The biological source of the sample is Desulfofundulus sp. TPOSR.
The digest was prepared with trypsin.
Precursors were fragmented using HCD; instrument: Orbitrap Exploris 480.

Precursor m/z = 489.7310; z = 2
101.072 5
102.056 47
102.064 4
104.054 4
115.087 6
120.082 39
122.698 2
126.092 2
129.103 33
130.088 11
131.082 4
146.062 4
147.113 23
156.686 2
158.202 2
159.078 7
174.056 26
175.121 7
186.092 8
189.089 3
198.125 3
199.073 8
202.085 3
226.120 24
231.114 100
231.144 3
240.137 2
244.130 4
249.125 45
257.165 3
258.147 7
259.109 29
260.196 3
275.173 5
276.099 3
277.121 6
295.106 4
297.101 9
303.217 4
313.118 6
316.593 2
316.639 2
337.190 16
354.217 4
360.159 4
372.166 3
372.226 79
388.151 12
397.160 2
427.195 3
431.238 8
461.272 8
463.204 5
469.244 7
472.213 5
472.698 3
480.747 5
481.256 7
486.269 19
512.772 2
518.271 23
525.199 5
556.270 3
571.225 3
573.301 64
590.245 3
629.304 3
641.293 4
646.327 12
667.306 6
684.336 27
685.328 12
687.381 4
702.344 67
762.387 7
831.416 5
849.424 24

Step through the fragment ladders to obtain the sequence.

Given a precursor m/z of 489.7310 and a charge of 2+, the neutral mass equals 977.447 Da.

Stepping through the y ions from the C-terminus, beginning from water plus a proton (19.018):
y1 147.113: +128.095 = K
y2 275.173: +128.060 = Q
y3 372.226: +97.053 = P
y4 486.269: +114.043 = N
y5 573.301: +87.032 = S
y6 702.344: +129.043 = E
From the last y ion to the intact peptide (MH+): 276.11 = a gap that fits E + F (order open)

The steps fix <276.11>ESNPQK, where a mass stands for residues that they leave open.

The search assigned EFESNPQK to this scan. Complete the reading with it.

- EF: calculated 276.111, observed 276.11
Calculated mass 977.445 Da; observed 977.447 Da.

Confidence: high
Identified fragments: 372.226 is y3; 702.344 is y6; 573.301 is y5; 102.056 is a1; 249.125 is a2; 120.082 is imm F; 129.103 is y1-H2O; 259.109 is b2-H2O; 684.336 is y6-H2O; 226.120 is int. PQ; 147.113 is y1; 486.269 is y4; 388.151 is b3-H2O; 130.088 is y1-NH3; 258.147 is y2-NH3; 469.244 is y4-NH3; 277.121 is b2; 275.173 is y2; 101.072 is imm Q; 354.217 is y3-H2O; 556.270 is y5-NH3; 202.085 is int. SN; 198.125 is int. PQ-CO; 427.195 is int. SNPQ